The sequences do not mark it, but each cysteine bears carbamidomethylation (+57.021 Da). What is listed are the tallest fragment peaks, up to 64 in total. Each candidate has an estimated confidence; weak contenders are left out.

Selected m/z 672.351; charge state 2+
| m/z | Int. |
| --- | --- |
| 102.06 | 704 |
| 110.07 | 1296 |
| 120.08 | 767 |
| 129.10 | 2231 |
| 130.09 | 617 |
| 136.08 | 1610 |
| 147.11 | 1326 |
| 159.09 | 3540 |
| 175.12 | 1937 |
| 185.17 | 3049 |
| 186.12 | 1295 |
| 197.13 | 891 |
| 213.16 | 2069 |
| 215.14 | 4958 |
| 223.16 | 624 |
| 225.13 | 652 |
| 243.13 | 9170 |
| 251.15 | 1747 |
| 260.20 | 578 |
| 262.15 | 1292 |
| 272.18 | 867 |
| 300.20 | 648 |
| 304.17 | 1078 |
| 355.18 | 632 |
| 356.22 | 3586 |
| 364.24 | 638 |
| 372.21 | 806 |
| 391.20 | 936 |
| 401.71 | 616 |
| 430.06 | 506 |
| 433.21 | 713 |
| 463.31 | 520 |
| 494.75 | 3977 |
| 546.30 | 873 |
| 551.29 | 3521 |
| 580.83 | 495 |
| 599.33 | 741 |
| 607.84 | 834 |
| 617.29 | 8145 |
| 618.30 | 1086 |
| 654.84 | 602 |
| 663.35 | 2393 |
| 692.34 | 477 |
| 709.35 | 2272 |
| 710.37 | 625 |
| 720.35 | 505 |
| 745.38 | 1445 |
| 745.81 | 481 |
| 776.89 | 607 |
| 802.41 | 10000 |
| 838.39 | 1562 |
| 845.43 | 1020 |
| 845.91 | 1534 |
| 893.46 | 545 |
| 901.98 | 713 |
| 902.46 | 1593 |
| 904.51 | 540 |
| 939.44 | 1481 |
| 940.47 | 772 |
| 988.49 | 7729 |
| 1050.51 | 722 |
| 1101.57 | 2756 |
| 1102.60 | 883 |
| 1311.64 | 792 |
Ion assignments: 102.06 [a1]; 159.09 [imm W]; 175.12 [y1]; 186.12 [internal GK]; 215.14 [a2]; 225.13 [b2-18]; 243.13 [b2]; 262.15 [y2]; 356.22 [b3]; 391.20 [y3]; 494.75 [y8^2]; 551.29 [y9^2]; 607.84 [y10^2]; 617.29 [y5]; 663.35 [p-18^2]; 745.38 [y6]; 802.41 [y7]; 988.49 [y8]; 1101.57 [y9]
Top hit: ELLWGKPEESR (confidence 0.99)
Mods: none
Formula: C60H94N16O19
Backbone bonds with an ion: 9 of 10
Protein: Thyroid peroxidase (TPO, P07202)
Protein positions: 28-38
Taxon: Homo sapiens

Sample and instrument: The sample is from Homo sapiens. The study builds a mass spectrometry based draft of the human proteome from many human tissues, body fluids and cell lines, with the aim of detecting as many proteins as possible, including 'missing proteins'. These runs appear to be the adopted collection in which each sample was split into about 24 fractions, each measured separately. The enzyme used for digestion was trypsin. Spectra were acquired by HCD fragmentation.